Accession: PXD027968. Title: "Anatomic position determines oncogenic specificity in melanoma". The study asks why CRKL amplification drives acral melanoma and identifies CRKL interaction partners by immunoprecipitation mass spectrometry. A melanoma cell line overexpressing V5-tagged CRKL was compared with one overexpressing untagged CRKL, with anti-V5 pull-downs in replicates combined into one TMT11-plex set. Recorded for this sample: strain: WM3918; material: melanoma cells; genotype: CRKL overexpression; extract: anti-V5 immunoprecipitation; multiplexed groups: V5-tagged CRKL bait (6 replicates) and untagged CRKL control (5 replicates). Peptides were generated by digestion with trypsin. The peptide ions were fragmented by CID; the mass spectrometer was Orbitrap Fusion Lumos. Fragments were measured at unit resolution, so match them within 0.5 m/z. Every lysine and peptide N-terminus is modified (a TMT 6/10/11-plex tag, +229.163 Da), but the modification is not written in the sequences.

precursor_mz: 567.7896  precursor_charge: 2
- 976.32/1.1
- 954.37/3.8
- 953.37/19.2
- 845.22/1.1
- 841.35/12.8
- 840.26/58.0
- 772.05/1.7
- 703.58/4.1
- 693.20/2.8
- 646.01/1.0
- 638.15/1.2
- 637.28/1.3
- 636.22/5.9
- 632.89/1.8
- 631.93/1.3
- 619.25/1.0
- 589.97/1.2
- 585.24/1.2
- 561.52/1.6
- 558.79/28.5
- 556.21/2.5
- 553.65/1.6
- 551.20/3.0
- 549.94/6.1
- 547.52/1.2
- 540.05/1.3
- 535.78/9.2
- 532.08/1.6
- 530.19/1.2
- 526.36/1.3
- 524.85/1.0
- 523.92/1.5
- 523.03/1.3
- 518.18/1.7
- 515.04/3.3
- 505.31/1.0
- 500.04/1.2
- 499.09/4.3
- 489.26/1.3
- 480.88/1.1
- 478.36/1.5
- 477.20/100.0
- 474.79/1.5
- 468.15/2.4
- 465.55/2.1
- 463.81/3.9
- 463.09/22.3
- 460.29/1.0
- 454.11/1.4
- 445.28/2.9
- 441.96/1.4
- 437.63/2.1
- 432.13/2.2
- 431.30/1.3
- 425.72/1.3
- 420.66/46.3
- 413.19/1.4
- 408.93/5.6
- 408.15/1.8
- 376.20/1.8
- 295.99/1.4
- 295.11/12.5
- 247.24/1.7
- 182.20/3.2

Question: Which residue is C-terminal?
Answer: The residue is tyrosine (Y).

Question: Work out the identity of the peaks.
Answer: 840.26: b6, 558.79: prec-H2O++, 953.37: b7, 841.35: b6 13C, 295.11: y2, 636.22: b4, 499.09: y4, 954.37: b7 13C, 693.20: b5, 432.13: b2, 637.28: b4 13C, 500.04: y4 13C

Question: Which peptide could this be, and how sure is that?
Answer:
- TTGFGM(ox)IY 0.99

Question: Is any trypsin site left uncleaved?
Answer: Missed cleavages: none.

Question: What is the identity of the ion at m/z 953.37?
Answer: m/z 953.37 is assigned as b7, that is, the first 7 residues (TTGFGMI), charge 1+.

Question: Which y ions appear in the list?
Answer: y2 and y4.

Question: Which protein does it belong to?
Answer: Small ribosomal subunit protein eS24 (RPS24, P62847), residues 69 to 76.